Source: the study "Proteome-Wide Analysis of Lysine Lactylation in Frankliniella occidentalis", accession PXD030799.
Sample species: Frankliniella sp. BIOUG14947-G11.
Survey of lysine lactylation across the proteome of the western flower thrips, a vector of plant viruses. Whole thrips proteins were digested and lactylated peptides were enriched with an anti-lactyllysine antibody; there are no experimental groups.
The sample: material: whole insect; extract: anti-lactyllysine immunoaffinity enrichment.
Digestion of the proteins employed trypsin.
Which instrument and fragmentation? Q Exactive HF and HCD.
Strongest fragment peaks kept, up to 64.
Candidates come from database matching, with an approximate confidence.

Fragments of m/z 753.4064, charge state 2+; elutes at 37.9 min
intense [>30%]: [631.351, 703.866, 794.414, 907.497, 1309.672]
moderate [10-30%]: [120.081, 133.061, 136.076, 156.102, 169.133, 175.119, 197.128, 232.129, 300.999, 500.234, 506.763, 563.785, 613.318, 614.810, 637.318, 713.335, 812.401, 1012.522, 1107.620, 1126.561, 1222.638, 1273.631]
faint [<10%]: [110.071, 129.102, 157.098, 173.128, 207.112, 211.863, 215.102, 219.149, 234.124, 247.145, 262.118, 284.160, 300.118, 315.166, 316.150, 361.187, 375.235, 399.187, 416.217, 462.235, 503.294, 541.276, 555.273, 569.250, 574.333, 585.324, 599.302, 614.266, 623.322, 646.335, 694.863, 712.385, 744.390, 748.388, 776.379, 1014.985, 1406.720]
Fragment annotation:
y1 +R 175.119
y3 +TV 375.235
y4 +Q 503.294
y5 +A 574.333
y6 +G 631.351
y7 +Y 794.414
y8 +L 907.497
y9 +K(lac) 1107.620
y10 +D 1222.638
y11 +S 1309.672
y12 +P 1406.720
y12++ 703.866
b2 +VP 197.128
b3 +S 284.160
b4 +D 399.187
b5 +K(lac) 599.302
b6 +L 712.385
y11-H2O++ 646.335
y12-H2O++ 694.863
a2 169.133
prec-H2O++ 744.390
PSD internal 300.118
DK(lac) internal 316.150
PSDK(lac) internal 500.234
PSDK(lac)L internal 613.318
PSDK(lac)LY internal 776.379
Y immonium 136.076
Peptide call: VPSDK(lac)LYGAQTVR
Certainty: 0.90
Other possibilities: none in contention
Calculated monoisotopic mass: 1504.7886 Da
Mass error: +6.4 ppm
Backbone bonds with an ion: 11 of 12
Observed mass: 1504.798 Da